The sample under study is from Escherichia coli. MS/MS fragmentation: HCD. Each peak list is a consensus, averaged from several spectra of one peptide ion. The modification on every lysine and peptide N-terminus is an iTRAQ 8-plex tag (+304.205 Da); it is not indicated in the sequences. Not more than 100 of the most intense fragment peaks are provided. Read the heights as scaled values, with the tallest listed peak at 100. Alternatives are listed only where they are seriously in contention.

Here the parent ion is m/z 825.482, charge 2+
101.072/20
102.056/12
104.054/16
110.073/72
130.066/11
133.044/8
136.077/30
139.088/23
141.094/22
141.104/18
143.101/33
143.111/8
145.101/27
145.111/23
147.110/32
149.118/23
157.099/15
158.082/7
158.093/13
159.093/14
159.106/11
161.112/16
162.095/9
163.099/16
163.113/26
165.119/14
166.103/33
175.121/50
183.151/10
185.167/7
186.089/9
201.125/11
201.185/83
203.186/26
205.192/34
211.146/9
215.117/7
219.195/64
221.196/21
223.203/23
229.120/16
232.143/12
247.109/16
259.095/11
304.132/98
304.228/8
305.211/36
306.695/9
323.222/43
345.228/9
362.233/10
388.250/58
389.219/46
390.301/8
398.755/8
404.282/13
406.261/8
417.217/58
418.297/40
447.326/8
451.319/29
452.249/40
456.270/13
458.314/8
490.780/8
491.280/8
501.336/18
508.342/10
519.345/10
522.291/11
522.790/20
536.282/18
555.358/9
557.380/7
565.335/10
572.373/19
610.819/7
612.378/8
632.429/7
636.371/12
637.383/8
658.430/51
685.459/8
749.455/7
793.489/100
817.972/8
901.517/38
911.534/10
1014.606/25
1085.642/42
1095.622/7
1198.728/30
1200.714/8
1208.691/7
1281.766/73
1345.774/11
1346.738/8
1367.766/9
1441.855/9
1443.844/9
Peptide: M(+15.99)IALGADTVLLGR
P(correct): 0.99
Close rivals: none in contention
Modifications: oxidation on M1
Molecular formula: C65[13C]7H128N19[15N]O21S
Explained intensity: 26%
Cleavages seen: 10 of 12
Source protein: L-lactate dehydrogenase (lldD, P33232)
Location: 318-330
Residues whose order the peaks leave open: G5-D7
Ions assigned: 793.49 is prec-CH4SO++, 658.43 is y6+, 175.12 is y1+, 1085.64 is y11+, 452.25 is b1+, 901.52 is y9+, 305.21 is cleaved tag, 1198.73 is y12+, 1014.61 is y10+, 572.37 is b3-CH4SO+, 501.34 is b2-CH4SO+, 104.05 is imm(M), 158.09 is y1-NH3+, 636.37 is b3+, 232.14 is y2+, 565.34 is b2+, 345.23 is y3+, 685.46 is b4-CH4SO+, 637.38 is b3+ iso1, 458.31 is y4+, 215.12 is y2-NH3+, 557.38 is y5+, 749.46 is b4+